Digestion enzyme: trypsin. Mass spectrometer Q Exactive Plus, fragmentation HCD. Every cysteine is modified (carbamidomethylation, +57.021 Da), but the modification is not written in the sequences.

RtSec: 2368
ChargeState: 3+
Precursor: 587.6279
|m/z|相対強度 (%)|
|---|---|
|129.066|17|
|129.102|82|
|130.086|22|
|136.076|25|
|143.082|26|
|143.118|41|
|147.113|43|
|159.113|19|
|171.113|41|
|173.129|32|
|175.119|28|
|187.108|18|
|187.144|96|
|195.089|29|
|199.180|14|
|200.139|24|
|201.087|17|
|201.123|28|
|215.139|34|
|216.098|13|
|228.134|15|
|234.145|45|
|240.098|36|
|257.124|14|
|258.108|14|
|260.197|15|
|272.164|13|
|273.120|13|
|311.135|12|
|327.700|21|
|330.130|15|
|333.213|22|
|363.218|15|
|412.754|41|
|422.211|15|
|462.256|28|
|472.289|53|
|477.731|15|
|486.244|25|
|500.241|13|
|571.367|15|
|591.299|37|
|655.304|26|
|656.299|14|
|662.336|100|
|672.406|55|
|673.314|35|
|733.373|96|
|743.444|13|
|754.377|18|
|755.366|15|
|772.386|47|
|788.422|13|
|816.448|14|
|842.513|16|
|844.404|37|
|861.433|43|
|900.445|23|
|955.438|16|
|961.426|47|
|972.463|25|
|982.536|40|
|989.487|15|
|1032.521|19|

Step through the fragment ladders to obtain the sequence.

Precursor m/z 587.6279 at 3+ works out to 1759.862 Da neutral mass.

y series, C-terminal residue first, counted from water plus a proton (19.018):
y1 147.113: +128.095 = K
y2 234.145: +87.032 = S
y3 333.213: +99.068 = V
y4 462.256: +129.043 = E
y5 591.299: +129.043 = E
y6 662.336: +71.037 = A
y7 733.373: +71.037 = A
y8 861.433: +128.060 = Q
y9 989.487: +128.054 = Q
Subtract the last y ion from the whole peptide (MH+): 771.38 = a gap of unknown composition

For the b series, read from the N-terminus and start from a proton (1.007):
b2 200.139: +199.132 = possibly A + K
b 673.314: +473.175 = a gap of unknown composition
b 772.386: +99.072 = V
b 900.445: +128.059 = Q

Sequence with mass gaps: [199.132][473.175]VQQAAEEVSK.

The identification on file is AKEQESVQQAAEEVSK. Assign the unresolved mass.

199.132 Da is AK, whose residues add up to 199.132.
473.175 Da is EQES, whose residues add up to 473.176.
The whole peptide comes to 1759.859 Da, against 1759.862 measured.

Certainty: 99%
Identified fragments:
y1	147.113
y2	234.145
y3	333.213
y4	462.256
y5	591.299
y6	662.336
y7	733.373
y8	861.433
y9	989.487
b2	200.139
b6	673.314
b7	772.386
b8	900.445
y1-H2O	129.102
y1-NH3	130.086
y8-NH3	844.404
y8-H2O(2+)	422.211
y9-NH3	972.463
y9-H2O(2+)	486.244
b6-H2O	655.304
b7-H2O	754.377
internal-AA	143.082
internal-SV-CO	159.113
internal-SV	187.108
internal-AE	201.087
internal-VQ	228.134
internal-EQ-H2O	240.098
internal-QQ	257.124
internal-EQ	258.108
internal-AEE	330.130